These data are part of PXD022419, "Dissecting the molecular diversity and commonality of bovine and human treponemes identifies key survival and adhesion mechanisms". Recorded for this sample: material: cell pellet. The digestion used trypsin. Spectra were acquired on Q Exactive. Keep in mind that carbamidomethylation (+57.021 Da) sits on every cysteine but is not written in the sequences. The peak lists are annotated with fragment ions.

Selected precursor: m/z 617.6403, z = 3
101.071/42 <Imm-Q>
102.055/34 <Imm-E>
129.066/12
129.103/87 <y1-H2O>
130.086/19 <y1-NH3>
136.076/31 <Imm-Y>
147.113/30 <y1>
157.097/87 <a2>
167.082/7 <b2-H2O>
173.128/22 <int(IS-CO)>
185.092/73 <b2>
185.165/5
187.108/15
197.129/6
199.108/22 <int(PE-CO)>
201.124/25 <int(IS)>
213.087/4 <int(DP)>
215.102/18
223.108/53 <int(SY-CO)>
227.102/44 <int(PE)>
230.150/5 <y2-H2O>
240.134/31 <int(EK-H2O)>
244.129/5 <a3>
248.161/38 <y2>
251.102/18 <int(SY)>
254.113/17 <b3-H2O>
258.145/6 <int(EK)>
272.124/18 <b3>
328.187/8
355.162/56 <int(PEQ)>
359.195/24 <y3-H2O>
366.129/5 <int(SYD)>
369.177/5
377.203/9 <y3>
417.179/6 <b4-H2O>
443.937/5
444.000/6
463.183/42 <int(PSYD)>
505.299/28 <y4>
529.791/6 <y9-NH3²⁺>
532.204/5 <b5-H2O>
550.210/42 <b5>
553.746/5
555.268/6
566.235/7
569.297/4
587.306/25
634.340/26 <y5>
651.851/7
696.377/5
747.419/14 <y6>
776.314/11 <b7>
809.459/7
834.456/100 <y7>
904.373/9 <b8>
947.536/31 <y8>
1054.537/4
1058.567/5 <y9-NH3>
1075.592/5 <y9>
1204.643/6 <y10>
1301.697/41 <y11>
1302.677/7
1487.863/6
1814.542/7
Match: SPSYDPEQISLEKETK
Chance of being right: 0.98
Error: +2.4 ppm; Explained intensity: 87%; Source protein: chitinase (FUT82_15440, A0AAE6M963); Location: 207-222; Neutral mass: 1849.899 Da; Stretches of unproven order: S1-P2, Y4-D5